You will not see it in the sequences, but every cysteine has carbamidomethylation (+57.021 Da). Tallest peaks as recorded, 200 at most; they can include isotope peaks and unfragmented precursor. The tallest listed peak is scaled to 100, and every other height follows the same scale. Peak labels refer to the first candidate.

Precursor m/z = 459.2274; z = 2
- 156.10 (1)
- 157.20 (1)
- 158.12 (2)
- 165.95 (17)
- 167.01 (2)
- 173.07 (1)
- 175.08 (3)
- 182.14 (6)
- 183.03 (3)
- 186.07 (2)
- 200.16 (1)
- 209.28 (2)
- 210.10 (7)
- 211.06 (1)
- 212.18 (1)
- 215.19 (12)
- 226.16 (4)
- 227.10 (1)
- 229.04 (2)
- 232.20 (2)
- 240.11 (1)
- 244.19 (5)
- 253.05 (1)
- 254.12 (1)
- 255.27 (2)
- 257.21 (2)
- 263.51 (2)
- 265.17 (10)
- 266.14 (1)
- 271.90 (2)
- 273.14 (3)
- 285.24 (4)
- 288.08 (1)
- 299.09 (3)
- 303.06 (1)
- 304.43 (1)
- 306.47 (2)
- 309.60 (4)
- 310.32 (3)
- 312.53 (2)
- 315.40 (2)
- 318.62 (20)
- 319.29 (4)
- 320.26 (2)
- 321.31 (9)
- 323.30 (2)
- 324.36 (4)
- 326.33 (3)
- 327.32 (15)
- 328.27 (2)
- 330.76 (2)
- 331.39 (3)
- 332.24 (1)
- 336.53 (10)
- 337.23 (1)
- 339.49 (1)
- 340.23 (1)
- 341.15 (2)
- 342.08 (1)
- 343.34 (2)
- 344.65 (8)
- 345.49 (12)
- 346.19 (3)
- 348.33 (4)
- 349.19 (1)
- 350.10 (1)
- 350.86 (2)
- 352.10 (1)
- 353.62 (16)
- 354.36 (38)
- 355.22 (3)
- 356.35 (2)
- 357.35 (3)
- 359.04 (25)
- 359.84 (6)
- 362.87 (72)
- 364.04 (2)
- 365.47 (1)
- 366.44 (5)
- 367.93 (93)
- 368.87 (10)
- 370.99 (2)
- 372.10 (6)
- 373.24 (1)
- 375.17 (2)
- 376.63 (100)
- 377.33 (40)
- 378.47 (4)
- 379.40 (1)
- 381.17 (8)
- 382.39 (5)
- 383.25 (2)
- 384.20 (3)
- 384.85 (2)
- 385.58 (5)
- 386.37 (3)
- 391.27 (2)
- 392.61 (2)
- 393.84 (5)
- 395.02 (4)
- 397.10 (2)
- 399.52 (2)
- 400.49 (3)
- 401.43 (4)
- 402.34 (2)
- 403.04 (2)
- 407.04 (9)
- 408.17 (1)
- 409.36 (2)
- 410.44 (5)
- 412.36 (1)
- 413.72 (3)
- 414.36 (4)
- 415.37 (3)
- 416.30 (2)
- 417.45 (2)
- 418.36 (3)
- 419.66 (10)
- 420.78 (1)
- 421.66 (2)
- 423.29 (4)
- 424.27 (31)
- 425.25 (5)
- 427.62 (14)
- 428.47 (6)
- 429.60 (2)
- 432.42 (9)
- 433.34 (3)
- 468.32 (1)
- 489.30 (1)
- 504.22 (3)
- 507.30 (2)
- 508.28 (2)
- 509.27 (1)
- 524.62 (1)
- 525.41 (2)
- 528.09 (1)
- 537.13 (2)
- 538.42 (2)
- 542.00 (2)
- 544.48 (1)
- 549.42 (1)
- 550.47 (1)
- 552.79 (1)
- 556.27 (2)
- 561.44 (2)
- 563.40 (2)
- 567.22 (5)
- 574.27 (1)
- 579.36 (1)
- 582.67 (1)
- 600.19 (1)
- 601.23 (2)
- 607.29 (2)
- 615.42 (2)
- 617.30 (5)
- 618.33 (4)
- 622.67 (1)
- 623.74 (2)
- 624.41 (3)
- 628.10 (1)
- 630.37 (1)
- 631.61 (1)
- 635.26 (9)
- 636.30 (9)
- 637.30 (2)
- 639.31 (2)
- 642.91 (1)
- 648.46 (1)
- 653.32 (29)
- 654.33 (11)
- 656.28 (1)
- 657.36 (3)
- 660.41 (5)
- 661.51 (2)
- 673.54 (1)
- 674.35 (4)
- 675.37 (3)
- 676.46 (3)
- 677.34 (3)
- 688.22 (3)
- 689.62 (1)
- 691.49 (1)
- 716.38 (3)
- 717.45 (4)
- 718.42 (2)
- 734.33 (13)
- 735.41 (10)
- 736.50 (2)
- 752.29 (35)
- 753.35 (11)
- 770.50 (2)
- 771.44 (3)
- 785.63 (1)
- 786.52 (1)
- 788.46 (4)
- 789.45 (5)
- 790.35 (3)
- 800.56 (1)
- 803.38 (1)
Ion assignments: y1 at 165.95 | y2 at 265.17 | y6 at 674.35 | b2 at 244.19 | b3 at 381.17 | b6 at 653.32 | b6++ at 327.32 | b7 at 752.29 | b7++ at 376.63 | b6-H2O at 635.26 | b7-H2O at 734.33 | b6 13C at 654.33 | b7 13C at 753.35
Match: KDHSGQVF
Reliability: 95%
Modified residues: none
Elemental formula: C40H60N12O13
Precursor mass error: -0.0 ppm
Cleavages seen: 4 of 7
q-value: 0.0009
Observed mass: 916.440 Da
Termini: one end was not made by the enzyme

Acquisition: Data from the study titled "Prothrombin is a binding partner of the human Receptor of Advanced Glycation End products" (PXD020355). This sample is of Homo sapiens origin. The sample: material: plasma; extract: pull-down eluate, SDS-PAGE gel band, trypsin and chymotrypsin in-gel digest; fraction: gel spot 27. Digestion was done with trypsin. Mass spectrometer: LTQ Orbitrap. Fragmentation method: CID. Fragment masses are of low resolution, good to about 0.5 m/z.